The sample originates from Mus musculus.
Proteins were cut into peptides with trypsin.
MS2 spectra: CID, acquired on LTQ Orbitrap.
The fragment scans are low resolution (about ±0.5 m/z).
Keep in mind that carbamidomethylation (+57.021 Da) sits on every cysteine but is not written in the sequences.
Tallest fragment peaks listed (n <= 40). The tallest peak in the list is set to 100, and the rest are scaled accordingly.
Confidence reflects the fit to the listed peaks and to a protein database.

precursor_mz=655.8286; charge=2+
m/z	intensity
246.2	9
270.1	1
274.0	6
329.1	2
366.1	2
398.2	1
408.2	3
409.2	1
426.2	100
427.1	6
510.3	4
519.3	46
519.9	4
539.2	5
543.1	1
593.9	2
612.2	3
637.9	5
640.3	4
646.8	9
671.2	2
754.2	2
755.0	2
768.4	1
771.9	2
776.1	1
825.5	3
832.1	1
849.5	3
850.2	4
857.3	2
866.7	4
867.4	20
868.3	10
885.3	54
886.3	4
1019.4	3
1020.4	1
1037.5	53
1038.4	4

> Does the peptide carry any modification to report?
Negative.

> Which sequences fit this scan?
CLPDGQTLPPGR
Chance of being right: 0.99

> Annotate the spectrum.
246.2 -> a2, 274.0 -> b2, 329.1 -> y3, 408.2 -> y4-H2O, 426.2 -> y4, 427.1 -> y4 isotope, 510.3 -> y10-H2O 2+, 519.3 -> y10 2+, 539.2 -> y5, 640.3 -> y6, 646.8 -> precursor-H2O 2+, 671.2 -> b6, 825.5 -> y8, 867.4 -> b8-H2O, 885.3 -> b8, 886.3 -> b8 isotope, 1019.4 -> y10-H2O, 1037.5 -> y10, 1038.4 -> y10 isotope

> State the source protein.
Metabotropic glutamate receptor 1 (Grm1, P97772), residues 140 to 151.